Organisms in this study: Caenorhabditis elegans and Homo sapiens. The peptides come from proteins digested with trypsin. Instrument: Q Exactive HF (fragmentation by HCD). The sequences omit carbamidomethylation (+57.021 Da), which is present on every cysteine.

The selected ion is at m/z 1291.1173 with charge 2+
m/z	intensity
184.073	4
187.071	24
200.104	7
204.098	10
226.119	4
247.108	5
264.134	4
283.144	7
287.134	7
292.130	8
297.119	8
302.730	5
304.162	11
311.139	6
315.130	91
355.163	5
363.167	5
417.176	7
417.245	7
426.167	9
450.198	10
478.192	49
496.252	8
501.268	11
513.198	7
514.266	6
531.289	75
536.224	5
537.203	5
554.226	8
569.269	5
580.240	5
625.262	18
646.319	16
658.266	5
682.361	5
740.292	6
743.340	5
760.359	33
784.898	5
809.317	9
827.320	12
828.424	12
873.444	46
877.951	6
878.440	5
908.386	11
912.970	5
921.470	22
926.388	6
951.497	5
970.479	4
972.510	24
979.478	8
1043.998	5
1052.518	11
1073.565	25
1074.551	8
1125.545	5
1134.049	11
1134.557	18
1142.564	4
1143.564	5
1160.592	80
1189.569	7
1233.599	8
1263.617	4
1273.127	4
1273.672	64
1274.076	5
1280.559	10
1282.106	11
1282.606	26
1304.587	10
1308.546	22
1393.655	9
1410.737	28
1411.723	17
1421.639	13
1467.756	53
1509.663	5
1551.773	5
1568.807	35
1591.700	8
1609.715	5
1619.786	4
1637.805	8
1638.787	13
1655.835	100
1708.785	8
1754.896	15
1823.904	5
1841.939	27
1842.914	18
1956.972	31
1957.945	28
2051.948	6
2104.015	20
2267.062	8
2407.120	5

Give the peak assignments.
- 1655.835: y15
- 315.130: b3
- 1160.592: y10
- 531.289: y4
- 1273.672: y11
- 1467.756: y13
- 478.192: b4
- 873.444: y7
- 1568.807: y14
- 760.359: y6
- 1956.972: y18
- 1410.737: y12
- 1841.939: y17
- 1282.606: prec-NH3 2+
- 1073.565: y9
- 972.510: y8
- 187.071: b2
- 921.470: y17 2+
- 1308.546: b12
- 2104.015: y19
- 1134.557: y20 2+ isotope
- 625.262: b5
- 646.319: y5
- 1754.896: y16
- 1421.639: b13
- 827.320: b7
- 828.424: y15 2+
- 304.162: y2
- 908.386: b8-H2O
- 1134.049: y20 2+
- 1052.518: y19 2+
- 1282.106: prec-H2O 2+
- 450.198: a4
- 1280.559: a12
- 426.167: internal YFD
- 809.317: b7-H2O
- 1591.700: b15-H2O
- 1708.785: b16
- 292.130: internal QY
- 297.119: b3-H2O
- 1637.805: y15-H2O
- 554.226: internal QYFD
- 1233.599: y22 2+
- 200.104: internal AQ
- 513.198: internal YFDS
- 1189.569: y21-NH3 2+
- 417.245: y3
- 287.134: a3
- 283.144: internal YF-CO
- 740.292: b6
- 311.139: internal YF
- 514.266: y4-NH3
- 877.951: y16 2+
- 926.388: b8
- 1143.564: y10-NH3
- 363.167: internal AQY
- 1043.998: y19-NH3 2+
- 1609.715: b15
- 784.898: y14 2+
- 1823.904: y17-H2O
- 1125.545: y20-NH3 2+
- 2407.120: b22
- 743.340: y6-NH3
- 1551.773: y14-NH3
- 970.479: y18-NH3 2+
- 264.134: internal QY-CO

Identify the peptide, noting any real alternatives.
DAQYFDSVSTGHLSTVLNDNLER
Probability: 99%
Lower-ranked matches: nothing close

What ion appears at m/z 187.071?
The m/z 187.071 peak is b2, meaning the first 2 residues (DA), charge 1+.

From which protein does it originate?
p-GlycoProtein related (pgp-6, Q22656, Caenorhabditis elegans), residues 147 to 169.

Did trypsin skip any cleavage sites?
No missed sites.